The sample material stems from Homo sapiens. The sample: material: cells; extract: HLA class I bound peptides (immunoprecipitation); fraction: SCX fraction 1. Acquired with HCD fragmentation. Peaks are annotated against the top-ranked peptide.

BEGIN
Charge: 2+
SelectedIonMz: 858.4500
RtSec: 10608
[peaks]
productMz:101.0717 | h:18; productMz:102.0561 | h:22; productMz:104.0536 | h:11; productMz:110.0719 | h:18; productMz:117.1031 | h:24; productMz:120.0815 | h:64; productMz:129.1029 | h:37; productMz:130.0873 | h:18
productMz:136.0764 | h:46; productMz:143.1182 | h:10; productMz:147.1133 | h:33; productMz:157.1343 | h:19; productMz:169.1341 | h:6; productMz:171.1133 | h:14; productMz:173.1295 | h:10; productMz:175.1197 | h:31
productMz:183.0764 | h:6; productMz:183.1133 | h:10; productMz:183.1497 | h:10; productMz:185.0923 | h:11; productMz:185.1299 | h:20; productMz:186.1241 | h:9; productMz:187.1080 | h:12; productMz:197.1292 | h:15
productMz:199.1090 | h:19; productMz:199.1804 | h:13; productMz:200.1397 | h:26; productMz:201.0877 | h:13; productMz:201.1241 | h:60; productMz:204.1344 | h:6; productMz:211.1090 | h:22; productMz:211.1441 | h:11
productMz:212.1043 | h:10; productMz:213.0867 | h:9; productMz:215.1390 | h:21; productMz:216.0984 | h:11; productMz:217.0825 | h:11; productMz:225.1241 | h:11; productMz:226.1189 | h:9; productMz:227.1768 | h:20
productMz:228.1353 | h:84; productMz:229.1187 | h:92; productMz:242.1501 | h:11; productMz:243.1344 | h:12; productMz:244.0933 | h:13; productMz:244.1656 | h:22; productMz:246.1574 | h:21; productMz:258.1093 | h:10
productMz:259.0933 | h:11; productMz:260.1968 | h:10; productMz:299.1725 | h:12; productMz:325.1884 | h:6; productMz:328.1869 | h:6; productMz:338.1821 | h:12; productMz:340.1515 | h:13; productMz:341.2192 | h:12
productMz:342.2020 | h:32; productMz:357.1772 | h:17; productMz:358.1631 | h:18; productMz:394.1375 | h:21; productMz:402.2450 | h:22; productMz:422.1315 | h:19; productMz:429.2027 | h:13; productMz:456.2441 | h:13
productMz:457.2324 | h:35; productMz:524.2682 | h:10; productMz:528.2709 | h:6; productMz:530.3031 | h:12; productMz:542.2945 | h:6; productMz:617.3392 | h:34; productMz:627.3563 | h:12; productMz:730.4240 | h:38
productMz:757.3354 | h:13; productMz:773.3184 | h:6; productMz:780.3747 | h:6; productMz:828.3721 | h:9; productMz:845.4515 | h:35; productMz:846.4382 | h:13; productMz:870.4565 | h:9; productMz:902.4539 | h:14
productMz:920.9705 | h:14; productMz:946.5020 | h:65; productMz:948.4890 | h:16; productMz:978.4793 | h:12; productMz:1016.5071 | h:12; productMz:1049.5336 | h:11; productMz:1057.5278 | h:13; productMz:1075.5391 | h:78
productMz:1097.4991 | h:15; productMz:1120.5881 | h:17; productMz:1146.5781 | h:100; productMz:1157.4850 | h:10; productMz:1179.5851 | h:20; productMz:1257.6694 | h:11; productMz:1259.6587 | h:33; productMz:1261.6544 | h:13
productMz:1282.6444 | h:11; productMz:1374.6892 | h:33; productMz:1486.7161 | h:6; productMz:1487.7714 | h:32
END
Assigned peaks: 1146.5781 y11; 228.1353 b2; 1075.5391 y10; 946.5020 y9; 730.4240 y7; 845.4515 y8; 617.3392 y6; 1259.6587 y12; 1374.6892 y13; 342.2020 int(LDL); 1487.7714 y14; 175.1197 y1; 200.1397 a2; 102.0561 Imm-E; 211.1090 b2-NH3; 402.2450 y4; 246.1574 y2; 101.0717 Imm-Q; 357.1772 int(QLD); 456.2441 b4; 1057.5278 y10-H2O; 429.2027 int(DLAE); 341.2192 b3; 530.3031 y5; 870.4565 b8
Peptide call: VQLDLAETDLSQGVAR with an M+1 precursor
P(correct): 90%
Mods: none | Elemental formula: C72H123N21O27 | Calculated mass: 1713.8897 Da | Intensity explained: 40% | Cleavages seen: 13 of 15 | From protein: Extended synaptotagmin-1 (ESYT1, Q9BSJ8) | Protein positions: 1076-1091 | Neutral mass: 1714.885 Da (M+1 peak)